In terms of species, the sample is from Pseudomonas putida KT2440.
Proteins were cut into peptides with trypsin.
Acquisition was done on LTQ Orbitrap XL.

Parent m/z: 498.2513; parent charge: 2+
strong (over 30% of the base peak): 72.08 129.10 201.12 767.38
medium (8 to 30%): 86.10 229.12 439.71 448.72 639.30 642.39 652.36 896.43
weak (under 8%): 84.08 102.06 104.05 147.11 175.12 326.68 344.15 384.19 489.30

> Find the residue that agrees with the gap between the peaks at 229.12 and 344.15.
Spacing 115.03 -> aspartate (D), residue mass 115.03.

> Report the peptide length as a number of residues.
7 residues.

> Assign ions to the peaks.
{"imm(V)": 72.08, "a2+": 201.12, "y5+": 767.38, "y1-H2O+": 129.10, "b2+": 229.12, "y6+": 896.43, "y6-H2O++": 439.71, "y4+": 652.36, "y6++": 448.72, "y3+": 489.30, "imm(E)": 102.06, "y5++": 384.19, "imm(K-NH3)": 84.08, "b3+": 344.15, "y4++": 326.68, "y1+": 147.11}

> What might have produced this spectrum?
#1 VEDYWRK: 99%

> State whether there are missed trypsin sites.
Number missed: 1, directly after R6.

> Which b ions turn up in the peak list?
b2 and b3.

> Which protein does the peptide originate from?
Basic-amino-acid specific porin OprD (oprD, Q88NK1), residues 220 to 226.